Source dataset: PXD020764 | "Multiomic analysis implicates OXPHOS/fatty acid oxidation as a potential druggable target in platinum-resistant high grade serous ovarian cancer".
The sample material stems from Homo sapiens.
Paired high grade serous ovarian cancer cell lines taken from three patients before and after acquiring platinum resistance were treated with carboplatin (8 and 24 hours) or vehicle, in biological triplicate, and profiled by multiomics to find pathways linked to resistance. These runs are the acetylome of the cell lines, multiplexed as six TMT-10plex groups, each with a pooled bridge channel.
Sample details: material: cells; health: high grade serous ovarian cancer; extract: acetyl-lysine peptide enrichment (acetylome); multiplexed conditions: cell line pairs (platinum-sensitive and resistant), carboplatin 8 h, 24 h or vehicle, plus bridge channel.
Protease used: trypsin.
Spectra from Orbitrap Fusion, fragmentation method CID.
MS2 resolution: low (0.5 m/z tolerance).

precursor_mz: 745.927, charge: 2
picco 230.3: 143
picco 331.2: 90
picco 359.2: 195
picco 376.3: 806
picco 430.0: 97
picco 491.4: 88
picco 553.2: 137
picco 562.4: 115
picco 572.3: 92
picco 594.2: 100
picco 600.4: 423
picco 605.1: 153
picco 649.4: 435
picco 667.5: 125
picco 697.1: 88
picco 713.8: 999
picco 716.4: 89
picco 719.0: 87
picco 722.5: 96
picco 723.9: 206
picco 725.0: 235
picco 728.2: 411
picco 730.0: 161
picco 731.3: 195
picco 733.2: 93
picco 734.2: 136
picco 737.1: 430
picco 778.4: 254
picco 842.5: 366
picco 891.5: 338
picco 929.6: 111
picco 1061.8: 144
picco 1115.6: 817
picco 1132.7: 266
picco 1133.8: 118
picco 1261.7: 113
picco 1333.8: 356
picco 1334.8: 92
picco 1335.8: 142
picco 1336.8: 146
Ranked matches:
1. (tmt)-EAK(ac)LESADK(tmt) (prob. 99%)
Modified residues: a TMT 6/10/11-plex tag on the N-terminus, acetylation on K3 and a TMT 6/10/11-plex tag on K9; Monoisotopic mass: 1489.8394 Da; Matched intensity: 54%; Backbone bonds with an ion: 8 of 8; Source protein: THUMP domain-containing protein 1 (THUMPD1, Q9NXG2); Residues: 286-294; Protein's organism: Homo sapiens; Precursor neutral mass: 1489.839 Da; Residues the ladder does not order: none
What each peak is: 331.2 a1, 359.2 b1, 376.3 y1, 491.4 y2, 562.4 y3, 572.3 a3, 600.4 b3, 649.4 y4, 737.1 parent-H2O 2+, 778.4 y5, 842.5 b5, 891.5 y6, 929.6 b6, 1061.8 y7, 1115.6 b8, 1132.7 y8, 1133.8 y8 iso1